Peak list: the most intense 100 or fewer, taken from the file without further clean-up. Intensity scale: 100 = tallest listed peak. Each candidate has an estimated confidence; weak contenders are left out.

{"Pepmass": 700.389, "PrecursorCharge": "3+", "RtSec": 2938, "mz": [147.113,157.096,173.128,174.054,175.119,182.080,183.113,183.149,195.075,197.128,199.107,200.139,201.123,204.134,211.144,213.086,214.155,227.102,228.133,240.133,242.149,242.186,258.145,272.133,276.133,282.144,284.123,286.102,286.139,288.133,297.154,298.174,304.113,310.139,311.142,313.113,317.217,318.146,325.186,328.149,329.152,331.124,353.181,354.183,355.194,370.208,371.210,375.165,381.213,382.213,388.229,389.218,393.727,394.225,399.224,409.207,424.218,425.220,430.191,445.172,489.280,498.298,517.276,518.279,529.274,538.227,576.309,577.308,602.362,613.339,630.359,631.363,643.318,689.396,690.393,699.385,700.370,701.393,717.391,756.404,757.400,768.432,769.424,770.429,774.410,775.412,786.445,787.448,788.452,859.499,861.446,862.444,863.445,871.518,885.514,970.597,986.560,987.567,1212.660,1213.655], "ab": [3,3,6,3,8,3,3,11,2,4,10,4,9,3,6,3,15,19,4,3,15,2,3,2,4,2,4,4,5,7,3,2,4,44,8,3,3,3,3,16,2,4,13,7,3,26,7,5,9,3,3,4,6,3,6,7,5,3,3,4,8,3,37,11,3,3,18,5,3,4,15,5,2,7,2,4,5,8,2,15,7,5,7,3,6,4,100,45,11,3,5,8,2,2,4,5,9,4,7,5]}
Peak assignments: 175.119 y1, 388.229 y3, 489.280 y4, 576.309 y5, 689.396 y6, 786.445 y7, 393.727 y7 2+, 885.514 y8, 986.560 y9, 1212.660 y11, 242.149 b2, 370.208 b3, 517.276 b4, 630.359 b5, 717.391 b6, 774.410 b7, 272.133 y2-NH3, 768.432 y7-H2O, 769.424 y7-NH3, 353.181 b3-NH3, 613.339 b5-NH3, 756.404 b7-H2O, 214.155 a2, 602.362 a5, 173.128 LS-CO internal, 183.113 LS-H2O internal, 183.149 IP-CO internal, 197.128 VP internal, 199.107 PE-CO internal, 201.123 LS internal, 211.144 IP internal, 227.102 PE internal, 240.133 LSG-H2O internal, 258.145 LSG internal, 276.133 QF internal, 298.174 TVP internal, 310.139 PET-H2O internal, 328.149 PET internal, 389.218 QFL internal, 399.224 PLST internal, 311.142 PET-H2O internal isotope, 329.152 PET internal isotope, 354.183 b3-NH3 isotope, 371.210 b3 isotope, 394.225 y7 2+ isotope, 518.279 b4 isotope, 577.308 y5 isotope, 631.363 b5 isotope, 690.393 y6 isotope, 770.429 y7-NH3 isotope, 775.412 b7 isotope, 787.448 y7 isotope, 788.452 y7 2nd isotope, 987.567 y9 isotope, 1213.655 y11 isotope
Putative peptide: [+57.0215]-IAQFLSGIPETVPLSTVNR
Confidence: fair
Lower-ranked matches: none in contention
Precursor neutral mass: 2098.145 Da

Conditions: The sample: genotype: wild type. The proteins underwent trypsin digestion. Peptide fragmentation: HCD.